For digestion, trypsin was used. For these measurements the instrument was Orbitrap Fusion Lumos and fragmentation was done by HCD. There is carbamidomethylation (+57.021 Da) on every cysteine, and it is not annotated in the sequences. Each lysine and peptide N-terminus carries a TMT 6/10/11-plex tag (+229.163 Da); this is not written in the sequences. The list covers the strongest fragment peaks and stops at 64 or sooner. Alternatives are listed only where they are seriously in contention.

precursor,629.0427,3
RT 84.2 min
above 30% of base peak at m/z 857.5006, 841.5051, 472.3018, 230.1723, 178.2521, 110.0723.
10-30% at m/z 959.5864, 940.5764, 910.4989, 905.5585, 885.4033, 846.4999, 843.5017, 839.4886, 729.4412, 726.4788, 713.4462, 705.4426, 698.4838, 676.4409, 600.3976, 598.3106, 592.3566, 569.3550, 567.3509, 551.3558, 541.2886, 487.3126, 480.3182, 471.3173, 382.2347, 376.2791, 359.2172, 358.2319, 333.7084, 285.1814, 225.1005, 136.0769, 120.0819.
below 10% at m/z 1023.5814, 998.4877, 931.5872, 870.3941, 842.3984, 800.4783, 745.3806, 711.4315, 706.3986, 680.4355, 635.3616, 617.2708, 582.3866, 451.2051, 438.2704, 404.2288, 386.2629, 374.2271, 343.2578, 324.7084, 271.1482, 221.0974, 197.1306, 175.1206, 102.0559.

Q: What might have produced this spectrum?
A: LSHIYHSILSEK (confidence 98%)

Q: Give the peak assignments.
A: 230.17: whole tag, 110.07: H immonium, 487.31: y(2)-H2O, 567.35: b(3), 376.28: y(1), 705.44: y(4), 592.36: y(3), 843.50: b(5), 905.56: y(6), 136.08: Y immonium, 680.44: b(4), 343.26: b(1), 102.06: E immonium